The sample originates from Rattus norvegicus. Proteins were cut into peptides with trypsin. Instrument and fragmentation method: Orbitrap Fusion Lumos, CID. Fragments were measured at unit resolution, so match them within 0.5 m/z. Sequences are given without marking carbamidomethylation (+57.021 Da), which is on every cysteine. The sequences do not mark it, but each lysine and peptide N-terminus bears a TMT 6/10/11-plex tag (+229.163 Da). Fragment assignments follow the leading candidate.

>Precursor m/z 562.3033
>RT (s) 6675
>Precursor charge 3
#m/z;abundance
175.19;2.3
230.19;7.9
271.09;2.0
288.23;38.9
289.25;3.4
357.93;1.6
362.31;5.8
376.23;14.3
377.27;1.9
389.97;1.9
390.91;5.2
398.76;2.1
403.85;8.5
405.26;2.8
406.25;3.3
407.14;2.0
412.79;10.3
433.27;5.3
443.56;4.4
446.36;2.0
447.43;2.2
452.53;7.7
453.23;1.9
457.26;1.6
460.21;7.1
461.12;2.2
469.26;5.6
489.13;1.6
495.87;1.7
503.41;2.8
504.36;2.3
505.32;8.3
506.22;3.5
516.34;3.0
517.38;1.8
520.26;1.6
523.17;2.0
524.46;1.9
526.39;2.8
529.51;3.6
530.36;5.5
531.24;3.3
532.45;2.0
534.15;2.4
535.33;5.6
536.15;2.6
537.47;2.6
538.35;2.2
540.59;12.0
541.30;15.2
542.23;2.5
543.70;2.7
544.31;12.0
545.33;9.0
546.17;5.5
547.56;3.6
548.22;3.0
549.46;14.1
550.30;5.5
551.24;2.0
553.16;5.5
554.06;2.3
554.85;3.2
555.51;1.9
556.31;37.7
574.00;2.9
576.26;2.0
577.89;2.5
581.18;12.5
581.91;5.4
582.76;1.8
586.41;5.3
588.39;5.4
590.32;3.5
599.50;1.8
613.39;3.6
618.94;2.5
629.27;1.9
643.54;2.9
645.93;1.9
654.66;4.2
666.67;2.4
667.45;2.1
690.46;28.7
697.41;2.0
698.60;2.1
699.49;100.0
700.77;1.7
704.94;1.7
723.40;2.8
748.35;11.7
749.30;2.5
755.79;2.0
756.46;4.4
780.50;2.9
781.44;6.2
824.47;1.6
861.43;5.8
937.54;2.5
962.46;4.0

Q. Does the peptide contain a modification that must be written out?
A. No modifications to list.

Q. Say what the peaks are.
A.
175.19  y1 +R
288.23  y2 +I
588.39  y6
748.35  y7 +C
861.43  y8 +L
962.46  y9 +T
586.41  b4
723.40  b5 +H
412.79  b6(2+) +T
937.54  b7 +L
549.46  b8(2+) +C
699.49  b12(2+)
541.30  y10-H2O(2+)
540.59  b8-H2O(2+)
690.46  b12-H2O(2+)
556.31  precursor-H2O(3+)
749.30  y7 M+1

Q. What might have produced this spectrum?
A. VSGLHTLCGAGDIR
Confidence in the match: 0.99

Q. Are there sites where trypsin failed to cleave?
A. None.